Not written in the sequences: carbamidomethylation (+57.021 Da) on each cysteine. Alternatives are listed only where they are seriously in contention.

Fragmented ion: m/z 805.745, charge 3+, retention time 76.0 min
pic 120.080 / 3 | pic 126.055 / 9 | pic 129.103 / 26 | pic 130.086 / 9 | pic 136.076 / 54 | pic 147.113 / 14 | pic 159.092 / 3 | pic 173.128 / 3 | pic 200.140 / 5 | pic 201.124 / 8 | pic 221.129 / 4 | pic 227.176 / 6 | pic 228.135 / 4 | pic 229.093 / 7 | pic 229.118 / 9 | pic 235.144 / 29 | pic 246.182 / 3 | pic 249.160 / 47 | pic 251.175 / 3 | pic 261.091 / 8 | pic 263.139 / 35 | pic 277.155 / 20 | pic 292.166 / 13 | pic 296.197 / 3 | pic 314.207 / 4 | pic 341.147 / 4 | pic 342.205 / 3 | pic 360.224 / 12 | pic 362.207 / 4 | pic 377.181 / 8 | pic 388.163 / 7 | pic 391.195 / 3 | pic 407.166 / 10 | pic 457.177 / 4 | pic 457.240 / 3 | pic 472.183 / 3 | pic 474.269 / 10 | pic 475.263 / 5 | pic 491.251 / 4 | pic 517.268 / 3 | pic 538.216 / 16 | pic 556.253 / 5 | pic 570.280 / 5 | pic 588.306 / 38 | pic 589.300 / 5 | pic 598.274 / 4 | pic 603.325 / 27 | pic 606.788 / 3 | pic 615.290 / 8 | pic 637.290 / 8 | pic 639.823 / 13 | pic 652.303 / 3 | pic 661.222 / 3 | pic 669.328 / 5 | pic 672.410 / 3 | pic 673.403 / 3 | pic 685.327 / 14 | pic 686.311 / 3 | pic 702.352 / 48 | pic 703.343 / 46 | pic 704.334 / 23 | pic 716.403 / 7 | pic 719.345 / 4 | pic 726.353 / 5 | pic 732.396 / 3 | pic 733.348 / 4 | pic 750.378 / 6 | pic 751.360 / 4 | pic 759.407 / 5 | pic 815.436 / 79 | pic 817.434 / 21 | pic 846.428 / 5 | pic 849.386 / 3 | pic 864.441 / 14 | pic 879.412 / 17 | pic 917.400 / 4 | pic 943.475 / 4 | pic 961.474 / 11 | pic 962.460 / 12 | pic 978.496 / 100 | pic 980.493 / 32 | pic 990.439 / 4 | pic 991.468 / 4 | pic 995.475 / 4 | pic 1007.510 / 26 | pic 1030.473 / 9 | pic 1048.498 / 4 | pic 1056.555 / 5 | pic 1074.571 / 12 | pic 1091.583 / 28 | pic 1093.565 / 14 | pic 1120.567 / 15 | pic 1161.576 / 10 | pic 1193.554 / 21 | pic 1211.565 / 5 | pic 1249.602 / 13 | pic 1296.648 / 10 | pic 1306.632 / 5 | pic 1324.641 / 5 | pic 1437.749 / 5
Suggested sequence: IYKTEGTAMESLLYLNNNNVK
P(correct): 99%
Close rivals: none found
Theoretical neutral mass: 2414.2152 Da; Backbone bonds with an ion: 13 of 20; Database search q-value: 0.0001; Protein match: Merozoite surface protein P92 (PF92, Q8ID66); Location: 656-676; Species: Plasmodium falciparum; Observed mass: 2414.213 Da
Fragment assignments:
147.113: y1
246.182: y2
360.224: y3
474.269: y4
588.306: y5
702.352: y6
815.436: y7
978.496: y8
1091.583: y9
277.155: b2
864.441: b8
995.475: b9
1211.565: b11
1324.641: b12
1437.749: b13
129.103: y1-H2O
130.086: y1-NH3
457.240: y4-NH3
685.327: y6-NH3
961.474: y8-NH3
1074.571: y9-NH3
846.428: b8-H2O
1193.554: b11-H2O
1306.632: b12-H2O
249.160: a2
1296.648: a12
173.128: internal SL-CO
200.140: internal LN-CO
201.124: internal SL
227.176: internal LL
228.135: internal LN
229.093: internal NN
261.091: internal ME
292.166: internal YK
296.197: internal SLL-H2O
314.207: internal SLL
391.195: internal YLN
457.177: internal NNNN
136.076: immonium Y

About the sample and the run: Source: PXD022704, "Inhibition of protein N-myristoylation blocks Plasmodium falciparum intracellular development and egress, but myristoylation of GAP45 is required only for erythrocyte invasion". The sample was sourced from Plasmodium falciparum 3D7. Sample conditions: strain: 3D7; material: schizont-stage parasites (saponin-lysed infected erythrocytes); treatment: vehicle (DMSO); time: 11 hours labelling, 34 to 45 hours post-invasion; medium: RPMI 1640 with Albumax II; extract: YnMyr-labelled proteins, neutravidin enriched. Enzyme: trypsin. Spectra were acquired on Q Exactive.